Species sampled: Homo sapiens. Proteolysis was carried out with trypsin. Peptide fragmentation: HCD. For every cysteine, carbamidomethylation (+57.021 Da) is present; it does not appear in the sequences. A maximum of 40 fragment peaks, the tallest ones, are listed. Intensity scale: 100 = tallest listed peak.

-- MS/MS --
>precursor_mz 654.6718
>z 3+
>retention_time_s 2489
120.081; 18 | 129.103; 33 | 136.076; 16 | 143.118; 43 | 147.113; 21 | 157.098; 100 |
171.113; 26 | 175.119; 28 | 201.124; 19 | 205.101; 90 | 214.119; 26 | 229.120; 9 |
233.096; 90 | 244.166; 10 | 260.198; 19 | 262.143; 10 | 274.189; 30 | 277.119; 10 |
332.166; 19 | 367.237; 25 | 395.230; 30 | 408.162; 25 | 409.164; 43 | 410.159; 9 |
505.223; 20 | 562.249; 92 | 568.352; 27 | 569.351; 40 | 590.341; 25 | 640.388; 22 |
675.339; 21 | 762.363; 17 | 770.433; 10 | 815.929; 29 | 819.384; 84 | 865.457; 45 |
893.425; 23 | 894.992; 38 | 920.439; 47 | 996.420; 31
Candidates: {"TMVGGQLKNLTGSLGGGEDK": "confident, 99%"}
Modified residues: none
Formula: C81H140N24O30S
Error: +2.4 ppm
Share of listed intensity explained: 63%
Bonds covered: 10 of 19
Protein: Complexin-3 (CPLX3, Q8WVH0)
Position in protein: 7-26
Stretches of unproven order: T1-M2, G4-L10, G16-E18
Peak assignments:
y_1-18 129.103
LG-28 internal 143.118
y_1 147.113
VG internal 157.098
LG internal 171.113
SL internal 201.124
a_2 205.101
VGG internal 214.119
b_2 233.096
y_2 262.143
b_3 332.166
y_5 505.223
y_6 562.249
y_7 675.339
y_8 762.363
y_17(2+) 815.929
y_9 819.384
y_18(2+) 865.457
y_10 920.439